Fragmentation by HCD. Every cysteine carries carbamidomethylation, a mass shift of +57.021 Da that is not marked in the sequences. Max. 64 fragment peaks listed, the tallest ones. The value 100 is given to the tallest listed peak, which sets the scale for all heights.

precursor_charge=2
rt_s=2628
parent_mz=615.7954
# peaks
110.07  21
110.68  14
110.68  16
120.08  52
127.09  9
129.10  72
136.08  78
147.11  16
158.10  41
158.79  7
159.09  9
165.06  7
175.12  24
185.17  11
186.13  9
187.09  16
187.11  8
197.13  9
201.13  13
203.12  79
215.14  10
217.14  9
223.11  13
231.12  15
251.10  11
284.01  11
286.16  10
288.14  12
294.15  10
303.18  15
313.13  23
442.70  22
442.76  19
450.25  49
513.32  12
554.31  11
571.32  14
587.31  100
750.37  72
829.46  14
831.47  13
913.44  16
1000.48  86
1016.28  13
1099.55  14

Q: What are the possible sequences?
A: MVSYYHFQR
Probability correct: 99%

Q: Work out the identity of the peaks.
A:
175.12 → y1 +R
303.18 → y2 +Q
450.25 → y3 +F
587.31 → y4 +H
750.37 → y5 +Y
913.44 → y6 +Y
1000.48 → y7 +S
1099.55 → y8 +V
231.12 → b2 +MV
286.16 → y2-NH3
203.12 → a2
187.11 → int. VS
223.11 → int. SY-CO
251.10 → int. SY
110.07 → imm(H)
120.08 → imm(F)
136.08 → imm(Y)

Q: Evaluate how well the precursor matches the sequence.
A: +9.0 ppm, based on a calculated m/z of 615.7899.

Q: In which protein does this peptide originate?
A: Sulfotransferase 1C2 (SULT1C2, O00338), residues 137 to 145; number of other genes with the same peptide: 1.

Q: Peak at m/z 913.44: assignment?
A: m/z 913.44 is labelled y6, which refers to the last 6 residues (YYHFQR), charge 1+.